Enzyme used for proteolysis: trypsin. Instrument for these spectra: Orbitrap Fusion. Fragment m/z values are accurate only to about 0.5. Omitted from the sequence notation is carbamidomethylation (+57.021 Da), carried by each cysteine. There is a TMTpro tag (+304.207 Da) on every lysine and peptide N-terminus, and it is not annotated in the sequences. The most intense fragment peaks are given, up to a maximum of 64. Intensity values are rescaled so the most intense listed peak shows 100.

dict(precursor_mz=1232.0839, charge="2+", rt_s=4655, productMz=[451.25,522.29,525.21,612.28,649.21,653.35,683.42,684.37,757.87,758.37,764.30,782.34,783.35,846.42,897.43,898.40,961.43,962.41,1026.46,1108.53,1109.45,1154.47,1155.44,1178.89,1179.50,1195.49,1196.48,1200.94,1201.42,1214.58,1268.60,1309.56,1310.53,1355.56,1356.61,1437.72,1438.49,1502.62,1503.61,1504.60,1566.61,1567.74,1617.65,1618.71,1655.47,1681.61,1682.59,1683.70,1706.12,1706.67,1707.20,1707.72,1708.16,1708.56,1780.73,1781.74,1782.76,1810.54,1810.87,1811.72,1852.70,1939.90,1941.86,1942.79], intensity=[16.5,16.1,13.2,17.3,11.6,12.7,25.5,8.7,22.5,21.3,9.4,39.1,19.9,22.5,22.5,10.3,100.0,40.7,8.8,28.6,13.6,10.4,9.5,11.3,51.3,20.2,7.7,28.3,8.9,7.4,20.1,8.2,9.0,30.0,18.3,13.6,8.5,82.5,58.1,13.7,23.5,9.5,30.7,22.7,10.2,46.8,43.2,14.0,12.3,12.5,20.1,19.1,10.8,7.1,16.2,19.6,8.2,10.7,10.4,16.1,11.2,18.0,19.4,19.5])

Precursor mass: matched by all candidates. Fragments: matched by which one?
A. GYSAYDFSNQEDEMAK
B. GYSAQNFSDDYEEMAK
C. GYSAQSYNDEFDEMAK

Option A.

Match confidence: 99%
Ion assignments: y1 (451.25); y2 (522.29); y3 (653.35); y4 (782.34); y5 (897.43); y6 (1026.46); y7 (1154.47); y8 (1268.60); y9 (1355.56); y10 (1502.62); y11 (1617.65); y12 (1780.73); b2 (525.21); b3 (612.28); b4 (683.42); b5 (846.42); b6 (961.43); b7 (1108.53); b8 (1195.49); b9 (1309.56); b10 (1437.72); b11 (1566.61); b12 (1681.61); b14 (1941.86); y4-H2O (764.30); b4 isotope (684.37); y4 isotope (783.35); y5 isotope (898.40); b6 isotope (962.41); b7 isotope (1109.45); y7 isotope (1155.44); b8 isotope (1196.48); y9 isotope (1356.61); y10 isotope (1503.61); b11 isotope (1567.74); y11 isotope (1618.71); b12 isotope (1682.59); y12 isotope (1781.74); b14 isotope (1942.79)